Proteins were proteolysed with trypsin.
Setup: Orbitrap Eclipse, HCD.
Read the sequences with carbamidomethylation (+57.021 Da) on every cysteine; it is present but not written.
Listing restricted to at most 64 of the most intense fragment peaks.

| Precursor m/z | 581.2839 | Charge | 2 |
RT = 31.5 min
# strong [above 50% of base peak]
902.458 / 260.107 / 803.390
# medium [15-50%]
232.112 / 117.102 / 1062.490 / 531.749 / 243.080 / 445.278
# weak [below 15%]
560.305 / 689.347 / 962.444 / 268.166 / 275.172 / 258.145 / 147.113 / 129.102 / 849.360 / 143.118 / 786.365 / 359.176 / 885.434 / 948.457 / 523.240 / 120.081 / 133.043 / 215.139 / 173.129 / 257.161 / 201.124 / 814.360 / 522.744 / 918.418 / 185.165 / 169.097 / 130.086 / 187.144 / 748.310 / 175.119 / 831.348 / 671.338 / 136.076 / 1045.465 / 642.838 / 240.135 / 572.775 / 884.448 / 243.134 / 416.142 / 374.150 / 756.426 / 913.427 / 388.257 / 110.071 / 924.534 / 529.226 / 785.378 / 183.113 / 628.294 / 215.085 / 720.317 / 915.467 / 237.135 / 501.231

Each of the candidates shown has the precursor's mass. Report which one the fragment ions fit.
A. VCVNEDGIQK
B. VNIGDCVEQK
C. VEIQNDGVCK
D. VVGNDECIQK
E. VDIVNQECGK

Choose A, VCVNEDGIQK.

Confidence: near certain
Assigned peaks: y1 (147.113), y2 (275.172), y3 (388.257), y4 (445.278), y5 (560.305), y6 (689.347), y7 (803.390), y8 (902.458), y9 (1062.490), y9 2+ (531.749), b2 (260.107), b3 (359.176), y1-H2O (129.102), y1-NH3 (130.086), y2-H2O (257.161), y2-NH3 (258.145), y6-H2O (671.338), y7-H2O (785.378), y7-NH3 (786.365), y8-H2O (884.448), y8-NH3 (885.434), y9-NH3 (1045.465), y9-H2O 2+ (522.744), y9-NH3 2+ (523.240), a2 (232.112), precursor-NH3 2+ (572.775), internal CVN (374.150), internal NEDG (416.142), C(cam) immonium (133.043)